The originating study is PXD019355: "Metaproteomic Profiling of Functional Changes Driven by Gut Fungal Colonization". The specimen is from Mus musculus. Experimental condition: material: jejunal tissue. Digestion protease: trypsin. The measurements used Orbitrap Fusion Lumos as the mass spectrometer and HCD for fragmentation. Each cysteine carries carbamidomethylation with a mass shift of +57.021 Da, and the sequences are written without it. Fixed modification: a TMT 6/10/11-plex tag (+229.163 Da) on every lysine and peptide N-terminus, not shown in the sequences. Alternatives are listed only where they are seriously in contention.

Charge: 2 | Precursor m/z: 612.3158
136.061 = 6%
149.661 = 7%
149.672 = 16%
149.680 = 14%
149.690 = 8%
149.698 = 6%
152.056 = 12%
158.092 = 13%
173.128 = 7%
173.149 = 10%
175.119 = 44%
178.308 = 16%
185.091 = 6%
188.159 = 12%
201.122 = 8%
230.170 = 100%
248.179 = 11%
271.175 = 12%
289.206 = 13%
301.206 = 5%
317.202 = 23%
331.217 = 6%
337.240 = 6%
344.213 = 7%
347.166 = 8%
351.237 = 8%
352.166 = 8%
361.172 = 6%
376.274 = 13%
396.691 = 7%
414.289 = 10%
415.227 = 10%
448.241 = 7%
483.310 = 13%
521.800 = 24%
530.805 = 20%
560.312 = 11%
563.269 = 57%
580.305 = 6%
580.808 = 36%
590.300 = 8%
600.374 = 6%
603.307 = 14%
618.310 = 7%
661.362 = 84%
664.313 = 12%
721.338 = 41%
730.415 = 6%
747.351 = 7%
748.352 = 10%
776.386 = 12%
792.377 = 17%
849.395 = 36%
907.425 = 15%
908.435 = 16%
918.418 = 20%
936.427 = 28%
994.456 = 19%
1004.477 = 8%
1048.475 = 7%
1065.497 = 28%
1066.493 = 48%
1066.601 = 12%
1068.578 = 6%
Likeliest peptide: SMDTGAGSIR
Certainty: almost certain
Next best: none
Mods: only the fixed ones
Formula: C46[13C]4H87N14[15N]O18S
Calculated monoisotopic mass: 1222.6179 Da
Precursor mass error: -0.7 ppm
Backbone bonds with an ion: 9 of 9
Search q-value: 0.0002
Protein match: ATPase inhibitor, mitochondrial (Atp5if1, O35143)
Location: 32-41
Protein's organism: Mus musculus
Measured neutral mass: 1222.617 Da
Cleavage: one end was not made by the enzyme
Identified fragments:
ion	m/z
y1-17	158.092
internal SI-28	173.128
y1	175.119
internal SI	201.122
intact tag	230.170
y2-17	271.175
a1	289.206
b1	317.202
y4-17	415.227
b2	448.241
y6	560.312
b3	563.269
precursor-18^2	603.307
y7	661.362
b4	664.313
b5	721.338
y8	776.386
b6	792.377
b7	849.395
y9	907.425
a8	908.435
b8-18	918.418
b8	936.427